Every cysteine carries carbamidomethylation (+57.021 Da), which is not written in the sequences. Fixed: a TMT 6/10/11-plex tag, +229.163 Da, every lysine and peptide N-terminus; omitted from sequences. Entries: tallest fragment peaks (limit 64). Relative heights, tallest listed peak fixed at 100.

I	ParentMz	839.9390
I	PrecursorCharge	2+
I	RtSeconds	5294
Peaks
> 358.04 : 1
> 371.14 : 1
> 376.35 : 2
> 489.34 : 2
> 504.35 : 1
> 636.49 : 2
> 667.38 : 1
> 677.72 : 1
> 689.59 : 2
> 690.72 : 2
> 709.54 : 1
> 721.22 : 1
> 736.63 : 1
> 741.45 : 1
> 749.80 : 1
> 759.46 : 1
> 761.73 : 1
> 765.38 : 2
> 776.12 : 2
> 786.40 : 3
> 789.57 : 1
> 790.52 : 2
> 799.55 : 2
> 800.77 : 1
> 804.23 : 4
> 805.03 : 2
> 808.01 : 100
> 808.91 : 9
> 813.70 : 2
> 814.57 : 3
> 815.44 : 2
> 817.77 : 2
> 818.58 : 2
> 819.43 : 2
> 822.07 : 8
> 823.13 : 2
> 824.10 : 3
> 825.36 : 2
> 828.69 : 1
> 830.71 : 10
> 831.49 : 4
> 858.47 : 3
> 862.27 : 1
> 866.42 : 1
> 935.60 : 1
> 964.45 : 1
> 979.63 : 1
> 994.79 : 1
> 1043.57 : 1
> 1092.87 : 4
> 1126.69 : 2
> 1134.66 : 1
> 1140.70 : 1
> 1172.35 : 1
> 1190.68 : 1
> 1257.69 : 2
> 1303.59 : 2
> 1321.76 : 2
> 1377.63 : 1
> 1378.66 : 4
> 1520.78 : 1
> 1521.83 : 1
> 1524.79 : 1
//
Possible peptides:
1) QMFTQM(+15.99)YQK [fairly confident, 90%]
PTMs: oxidation on M6 | Formula: C69[13C]8H121N15[15N]2O20S2 | Theoretical neutral mass: 1677.8624 Da | Share of listed intensity explained: 7% | Bond coverage: 2 of 8 | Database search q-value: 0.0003 | Protein: Annexin A7 (Anxa7, Q07076) | Position in protein: 431-439
Peak labels: precursor-H2O²⁺ = 830.71 | y_4 = 814.57 | y_4 isotope = 815.44 | b_3 = 636.49

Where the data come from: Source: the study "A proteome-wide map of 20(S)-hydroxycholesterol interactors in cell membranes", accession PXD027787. Sample origin: Mus musculus. Sample conditions: strain: NIH3T3; material: cell lysate; extract: biotinylated 20(S)-hydroxycholesterol probe pulldown; method: TMT6plex labelling, real-time search. Protease for the digest: trypsin. Which fragmentation method? CID. MS2 resolution: low (0.5 m/z tolerance).